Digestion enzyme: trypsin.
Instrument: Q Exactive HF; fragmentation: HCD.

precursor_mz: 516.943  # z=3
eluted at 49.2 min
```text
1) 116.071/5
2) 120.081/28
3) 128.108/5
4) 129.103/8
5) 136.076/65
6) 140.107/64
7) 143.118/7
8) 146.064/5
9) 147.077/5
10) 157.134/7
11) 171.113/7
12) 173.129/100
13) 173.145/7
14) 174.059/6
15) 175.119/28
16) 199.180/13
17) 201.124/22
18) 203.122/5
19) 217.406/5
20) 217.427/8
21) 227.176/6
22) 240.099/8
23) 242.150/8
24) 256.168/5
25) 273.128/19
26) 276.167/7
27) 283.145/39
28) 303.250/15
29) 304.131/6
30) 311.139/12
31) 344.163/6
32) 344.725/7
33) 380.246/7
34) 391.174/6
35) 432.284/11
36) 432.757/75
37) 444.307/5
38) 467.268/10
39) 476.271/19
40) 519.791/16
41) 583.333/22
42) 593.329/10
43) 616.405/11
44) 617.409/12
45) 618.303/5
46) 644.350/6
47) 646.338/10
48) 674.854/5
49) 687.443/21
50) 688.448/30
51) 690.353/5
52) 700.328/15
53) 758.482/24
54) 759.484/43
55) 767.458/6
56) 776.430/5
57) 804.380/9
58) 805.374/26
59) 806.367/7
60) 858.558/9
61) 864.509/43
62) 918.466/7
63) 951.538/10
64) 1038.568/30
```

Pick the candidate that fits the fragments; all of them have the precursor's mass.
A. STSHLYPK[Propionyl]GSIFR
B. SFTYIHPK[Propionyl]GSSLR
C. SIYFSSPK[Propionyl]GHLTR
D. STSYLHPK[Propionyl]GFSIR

C; SIYFSSPK[Propionyl]GHLTR. Matched ions (b and y): 1 for A, 1 for B, 13 for C and 1 for D.

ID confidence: good, 90%
Peak labels:
120.08,imm. F
136.08,imm. Y
173.13,a2
175.12,y1
201.12,b2
242.15,K[Propionyl]G internal
276.17,y2
283.15,YF-CO internal
311.14,YF internal
432.76,y7++
467.27,y8-H2O++
476.27,y8++
519.79,y9++
583.33,y5
593.33,y10++
674.85,y11++
767.46,y6
864.51,y7
951.54,y8
1038.57,y9